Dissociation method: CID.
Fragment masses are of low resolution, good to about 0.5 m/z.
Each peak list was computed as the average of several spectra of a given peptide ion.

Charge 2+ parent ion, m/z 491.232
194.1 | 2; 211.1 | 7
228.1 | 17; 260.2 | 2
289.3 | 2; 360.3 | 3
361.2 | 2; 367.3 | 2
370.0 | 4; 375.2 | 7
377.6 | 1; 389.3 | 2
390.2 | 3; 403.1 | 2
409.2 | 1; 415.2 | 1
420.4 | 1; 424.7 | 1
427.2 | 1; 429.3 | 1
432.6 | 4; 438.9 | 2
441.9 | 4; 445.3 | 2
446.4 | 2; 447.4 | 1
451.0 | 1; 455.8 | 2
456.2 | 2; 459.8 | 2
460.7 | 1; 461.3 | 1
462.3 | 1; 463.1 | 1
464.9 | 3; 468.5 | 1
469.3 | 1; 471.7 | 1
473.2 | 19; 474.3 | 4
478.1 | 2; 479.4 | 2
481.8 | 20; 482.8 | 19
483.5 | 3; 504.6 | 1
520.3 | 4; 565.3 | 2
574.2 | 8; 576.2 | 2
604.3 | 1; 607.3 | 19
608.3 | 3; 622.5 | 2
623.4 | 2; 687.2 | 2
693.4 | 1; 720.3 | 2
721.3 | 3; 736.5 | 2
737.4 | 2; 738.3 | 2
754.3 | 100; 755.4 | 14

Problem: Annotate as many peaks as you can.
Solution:
mz,ion
360.3,y3 +ANR
520.3,y4 +C[+57.0215]
607.3,y5 +S
754.3,y6 +F
441.9,y7^2 +Q
228.1,b2 +VQ
375.2,b3 +F
211.1,b2-NH3
608.3,y5 iso1
755.4,y6 iso1

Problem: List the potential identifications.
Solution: VQFSC[+57.0215]ANR
Certainty: very strong, 99%

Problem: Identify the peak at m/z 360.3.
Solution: m/z 360.3 is identified as y3, representing the last 3 residues (ANR), charge 1+.